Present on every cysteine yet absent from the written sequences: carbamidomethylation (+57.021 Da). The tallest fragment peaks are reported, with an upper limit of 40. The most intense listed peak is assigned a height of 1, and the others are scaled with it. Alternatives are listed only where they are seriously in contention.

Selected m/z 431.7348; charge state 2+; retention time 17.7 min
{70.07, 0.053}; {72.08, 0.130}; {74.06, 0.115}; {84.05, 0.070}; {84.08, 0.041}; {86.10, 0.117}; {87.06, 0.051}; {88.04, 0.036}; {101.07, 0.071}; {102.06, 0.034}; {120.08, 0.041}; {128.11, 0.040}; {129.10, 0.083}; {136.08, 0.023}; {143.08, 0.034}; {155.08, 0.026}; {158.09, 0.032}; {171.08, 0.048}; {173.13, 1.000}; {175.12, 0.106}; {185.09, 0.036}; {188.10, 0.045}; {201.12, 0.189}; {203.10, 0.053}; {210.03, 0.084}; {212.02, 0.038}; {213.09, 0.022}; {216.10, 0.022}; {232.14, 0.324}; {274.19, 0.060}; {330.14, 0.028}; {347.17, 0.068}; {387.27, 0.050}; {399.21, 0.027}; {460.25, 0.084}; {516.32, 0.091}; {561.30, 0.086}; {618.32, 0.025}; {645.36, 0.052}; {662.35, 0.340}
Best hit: TVTTIDGR
ID confidence: high
Modifications: none
Precursor mass error: -0.6 ppm
Explained intensity: 71%
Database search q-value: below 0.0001
Protein: J domain-containing protein (FUG_LOCUS89396, A0A2H3HA84)
Taxon: Gibberella zeae
Measured neutral mass: 861.455 Da
Order not fixed by the main ion series: T1-V2
Peak annotations: {"immonium V": 72.08, "a1": 74.06, "immonium L/I": 86.10, "immonium D": 88.04, "y1-NH3": 158.09, "a2": 173.13, "y1": 175.12, "int TT-H2O": 185.09, "b2": 201.12, "int TT": 203.10, "y2": 232.14, "y3-NH3": 330.14, "y3": 347.17, "y4": 460.25, "y5": 561.30, "y6": 662.35}

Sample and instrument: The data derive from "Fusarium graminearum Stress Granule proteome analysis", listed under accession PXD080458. In terms of species, the sample is from Fusarium graminearum. Sample details: extract: stress granule-enriched fraction. The digesting enzyme was trypsin. Which instrument? Q Exactive.